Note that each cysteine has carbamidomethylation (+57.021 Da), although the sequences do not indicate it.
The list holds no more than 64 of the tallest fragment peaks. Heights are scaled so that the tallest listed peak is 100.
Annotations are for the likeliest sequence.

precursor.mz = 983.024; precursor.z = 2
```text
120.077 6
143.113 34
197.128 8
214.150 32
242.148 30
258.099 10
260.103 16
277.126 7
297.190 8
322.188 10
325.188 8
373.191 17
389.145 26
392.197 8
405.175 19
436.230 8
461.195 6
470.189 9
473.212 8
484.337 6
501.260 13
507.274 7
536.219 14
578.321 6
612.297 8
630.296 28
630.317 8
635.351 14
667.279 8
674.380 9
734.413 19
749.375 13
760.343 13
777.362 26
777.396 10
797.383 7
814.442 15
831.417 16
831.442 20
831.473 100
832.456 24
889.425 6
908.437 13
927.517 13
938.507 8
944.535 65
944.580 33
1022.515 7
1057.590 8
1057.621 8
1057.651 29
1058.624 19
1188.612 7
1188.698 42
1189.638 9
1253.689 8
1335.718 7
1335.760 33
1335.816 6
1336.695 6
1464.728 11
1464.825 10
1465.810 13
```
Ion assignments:
- 578.32: y5
- 944.58: y8 +PRI
- 1057.65: y9 +L
- 1188.70: y10 +M
- 1464.83: y12 +IY
- 777.36: b6
- 674.38: y6-NH3
- 749.38: a6
Plausible peptides:
#1 ELEEIYMLPRIRSSTK - 0.90
Modifications: none
Molecular formula: C86H145N23O27S
Theoretical neutral mass: 1964.0401 Da
Matched intensity: 17%
Protein: Chromodomain-helicase-DNA-binding protein 2 (CHD2, O14647)
Order not fixed by the main ion series: E1-E4, I5-Y6, P9-I11, R12-K16

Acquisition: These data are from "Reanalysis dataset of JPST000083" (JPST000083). Organism: Homo sapiens. Sample details: strain: 414C2 induced pluripotent stem cell line; material: cells. Proteins were proteolysed with trypsin. Run on TripleTOF 5600.